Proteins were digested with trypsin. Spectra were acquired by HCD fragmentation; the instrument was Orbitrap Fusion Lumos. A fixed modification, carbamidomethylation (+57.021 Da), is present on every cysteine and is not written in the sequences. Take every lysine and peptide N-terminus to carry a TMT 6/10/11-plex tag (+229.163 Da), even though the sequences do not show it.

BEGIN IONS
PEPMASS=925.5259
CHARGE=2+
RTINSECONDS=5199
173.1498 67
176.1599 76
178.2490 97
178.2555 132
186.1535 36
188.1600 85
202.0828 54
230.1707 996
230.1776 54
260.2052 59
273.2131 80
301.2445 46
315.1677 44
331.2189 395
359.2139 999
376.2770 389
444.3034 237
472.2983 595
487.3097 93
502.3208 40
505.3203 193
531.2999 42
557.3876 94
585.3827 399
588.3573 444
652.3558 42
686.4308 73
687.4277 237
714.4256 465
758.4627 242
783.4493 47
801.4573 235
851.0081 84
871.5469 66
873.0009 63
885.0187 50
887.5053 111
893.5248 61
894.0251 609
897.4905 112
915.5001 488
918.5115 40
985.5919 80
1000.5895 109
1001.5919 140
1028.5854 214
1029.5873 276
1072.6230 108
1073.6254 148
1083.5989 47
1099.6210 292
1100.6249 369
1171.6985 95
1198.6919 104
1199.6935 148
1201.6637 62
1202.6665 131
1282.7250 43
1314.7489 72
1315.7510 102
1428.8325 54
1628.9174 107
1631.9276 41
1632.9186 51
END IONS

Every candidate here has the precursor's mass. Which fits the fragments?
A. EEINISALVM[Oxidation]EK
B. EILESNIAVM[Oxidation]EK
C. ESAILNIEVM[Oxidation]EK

B

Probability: 99%
What each peak is:
202.0828,int(SN)
230.1707,intact tag
315.1677,int(SNI)
331.2189,a1+
359.2139,b1+
376.2770,y1+
444.3034,a2+
472.2983,b2+
487.3097,y2-H2O+
505.3203,y2+
557.3876,a3+
585.3827,b3+
588.3573,y3-CH4SO+
652.3558,y3+
686.4308,a4+
687.4277,y4-CH4SO+
714.4256,b4+
758.4627,y5-CH4SO+
783.4493,b5-H2O+
801.4573,b5+
871.5469,y6-CH4SO+
887.5053,a6+
893.5248,parent-CH4SO++
897.4905,b6-H2O+
915.5001,b6+
918.5115,y6-NH3+
985.5919,y7-CH4SO+
1000.5895,a7+
1028.5854,b7+
1029.5873,b7+ isotope
1072.6230,y8-CH4SO+
1099.6210,b8+
1100.6249,b8+ isotope
1198.6919,b9+
1199.6935,b9+ isotope
1201.6637,y9-CH4SO+
1314.7489,y10-CH4SO+
1315.7510,y10-CH4SO+ isotope